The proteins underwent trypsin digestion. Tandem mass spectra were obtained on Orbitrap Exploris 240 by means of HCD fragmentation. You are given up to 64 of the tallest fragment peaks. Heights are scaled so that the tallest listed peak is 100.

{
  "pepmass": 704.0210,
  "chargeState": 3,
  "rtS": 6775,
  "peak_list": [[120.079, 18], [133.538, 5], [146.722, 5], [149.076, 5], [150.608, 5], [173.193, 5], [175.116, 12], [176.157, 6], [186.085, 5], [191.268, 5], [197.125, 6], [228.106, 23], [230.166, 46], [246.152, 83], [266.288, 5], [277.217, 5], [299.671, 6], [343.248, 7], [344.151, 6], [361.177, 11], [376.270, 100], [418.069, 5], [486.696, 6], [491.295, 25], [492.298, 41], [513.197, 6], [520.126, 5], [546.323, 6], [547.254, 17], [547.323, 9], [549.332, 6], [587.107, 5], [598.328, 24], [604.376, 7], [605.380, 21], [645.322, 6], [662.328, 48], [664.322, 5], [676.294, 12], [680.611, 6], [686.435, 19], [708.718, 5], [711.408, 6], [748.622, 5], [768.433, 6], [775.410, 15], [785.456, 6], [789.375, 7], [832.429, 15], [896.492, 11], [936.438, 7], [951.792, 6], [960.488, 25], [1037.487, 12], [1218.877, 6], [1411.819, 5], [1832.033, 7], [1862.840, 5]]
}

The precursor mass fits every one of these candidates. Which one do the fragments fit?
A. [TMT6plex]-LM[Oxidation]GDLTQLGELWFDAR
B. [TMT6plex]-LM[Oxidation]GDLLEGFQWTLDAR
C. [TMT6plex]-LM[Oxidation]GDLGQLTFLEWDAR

C, i.e. [TMT6plex]-LM[Oxidation]GDLGQLTFLEWDAR.

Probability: 0.99
Explained peaks: y(2) = 246.15 | b(4) = 662.33 | cleaved tag = 230.17 | b(7) = 960.49 | b(4)-64 = 598.33 | Imm-F = 120.08 | y(4) = 547.25 | b(5) = 775.41 | b(6) = 832.43 | y(8) = 1037.49 | y(1) = 175.12 | y(5) = 676.29 | y(3) = 361.18 | b(7)-64 = 896.49 | y(7) = 936.44 | y(6) = 789.38 | b(1) = 343.25 | y(3)-17 = 344.15 | b(6)-64 = 768.43 | b(5)-64 = 711.41